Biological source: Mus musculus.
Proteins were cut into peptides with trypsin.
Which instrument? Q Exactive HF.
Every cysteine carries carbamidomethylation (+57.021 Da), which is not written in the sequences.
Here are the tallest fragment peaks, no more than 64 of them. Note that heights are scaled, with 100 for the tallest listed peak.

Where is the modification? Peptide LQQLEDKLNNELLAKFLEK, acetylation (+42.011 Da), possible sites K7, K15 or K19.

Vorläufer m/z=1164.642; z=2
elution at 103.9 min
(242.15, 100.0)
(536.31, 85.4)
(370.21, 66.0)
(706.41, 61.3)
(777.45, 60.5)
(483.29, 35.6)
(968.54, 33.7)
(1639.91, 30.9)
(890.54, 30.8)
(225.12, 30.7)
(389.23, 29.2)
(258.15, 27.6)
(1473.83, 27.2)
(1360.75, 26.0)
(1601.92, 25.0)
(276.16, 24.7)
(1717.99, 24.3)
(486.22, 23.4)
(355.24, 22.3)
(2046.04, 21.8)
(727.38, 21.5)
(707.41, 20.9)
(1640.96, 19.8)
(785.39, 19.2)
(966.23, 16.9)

Site = K15; peptide = LQQLEDKLNNELLAK(ac)FLEK. Localization to K15 is in line with y2 at 276.16, y3 at 389.23 and y4 at 536.31; localization to K19 is not. When tested against y5 at 706.41, y6 at 777.45 and b8 at 968.54, the placement at K15 holds and the placement at K7 does not.

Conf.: 0.99
Annotation:
- y2, 276.16
- y3, 389.23
- y4, 536.31
- y5, 706.41
- y6, 777.45
- y7, 890.54
- y11, 1360.75
- y12, 1473.83
- y13, 1601.92
- b2, 242.15
- b3, 370.21
- b4, 483.29
- b8, 968.54
- y2-H2O, 258.15
- b2-NH3, 225.12
- int LAK(ac), 355.24